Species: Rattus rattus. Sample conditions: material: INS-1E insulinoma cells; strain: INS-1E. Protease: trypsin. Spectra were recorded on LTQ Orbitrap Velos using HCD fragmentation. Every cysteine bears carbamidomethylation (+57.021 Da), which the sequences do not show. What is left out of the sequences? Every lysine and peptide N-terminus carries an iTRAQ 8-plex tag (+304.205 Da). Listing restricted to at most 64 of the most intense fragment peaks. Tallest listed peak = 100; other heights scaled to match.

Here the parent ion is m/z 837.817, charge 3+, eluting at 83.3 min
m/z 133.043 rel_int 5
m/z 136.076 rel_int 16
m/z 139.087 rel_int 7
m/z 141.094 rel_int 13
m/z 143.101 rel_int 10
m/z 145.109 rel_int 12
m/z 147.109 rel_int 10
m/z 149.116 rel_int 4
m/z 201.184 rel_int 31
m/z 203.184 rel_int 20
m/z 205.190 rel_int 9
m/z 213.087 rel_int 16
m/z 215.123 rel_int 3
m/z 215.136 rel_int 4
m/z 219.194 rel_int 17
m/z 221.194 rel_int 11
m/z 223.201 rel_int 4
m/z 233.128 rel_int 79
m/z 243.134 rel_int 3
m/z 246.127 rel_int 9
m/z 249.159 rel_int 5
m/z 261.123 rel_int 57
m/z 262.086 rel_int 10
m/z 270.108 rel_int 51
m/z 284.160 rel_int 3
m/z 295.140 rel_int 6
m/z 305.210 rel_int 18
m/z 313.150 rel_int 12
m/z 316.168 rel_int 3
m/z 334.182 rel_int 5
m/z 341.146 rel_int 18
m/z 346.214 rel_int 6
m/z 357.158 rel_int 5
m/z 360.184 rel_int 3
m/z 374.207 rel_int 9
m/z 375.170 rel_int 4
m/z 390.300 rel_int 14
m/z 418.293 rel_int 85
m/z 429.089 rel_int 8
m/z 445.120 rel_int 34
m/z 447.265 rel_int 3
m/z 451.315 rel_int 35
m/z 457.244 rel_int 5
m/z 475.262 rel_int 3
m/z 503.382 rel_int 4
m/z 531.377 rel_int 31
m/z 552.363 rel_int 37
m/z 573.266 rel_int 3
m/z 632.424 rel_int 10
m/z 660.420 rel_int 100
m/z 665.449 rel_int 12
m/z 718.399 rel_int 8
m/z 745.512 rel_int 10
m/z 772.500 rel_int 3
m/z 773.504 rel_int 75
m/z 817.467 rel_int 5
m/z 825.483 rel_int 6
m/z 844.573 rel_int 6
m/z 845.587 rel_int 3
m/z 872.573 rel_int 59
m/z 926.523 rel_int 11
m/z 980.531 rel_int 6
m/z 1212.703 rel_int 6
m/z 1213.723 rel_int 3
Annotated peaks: y1 at 451.315; y2 at 552.363; y3 at 665.449; y4 at 825.483; y5 at 926.523; b1 at 418.293; b2 at 531.377; b3 at 660.420; b4 at 773.504; b5 at 872.573; b9 at 1212.703; a1 at 390.300; a2 at 503.382; a3 at 632.424; a4 at 745.512; a5 at 844.573; internal PD at 213.087; internal IT at 215.136; internal PY-CO at 233.128; internal IE at 243.134; internal PY at 261.123; internal TC at 262.086; internal PDG at 270.108; internal PDGA at 341.146; internal ITC-H2O at 357.158; internal PYI at 374.207; internal ITC at 375.170; C(cam) immonium at 133.043; Y immonium at 136.076; tag ion at 305.210; a5 isotope at 845.587; b9 isotope at 1213.723
Top candidate: IIELVPDGAPYITCITK [0.99]
Modified residues: only the fixed ones
Formula: C101[13C]14H191N25[15N]2O32S
Monoisotopic mass: 2510.4280 Da
Cleavages seen: 11 of 16
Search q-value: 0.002
Precursor neutral mass: 2510.429 Da
Order not shown by the fragments: P6-A9, P10-I12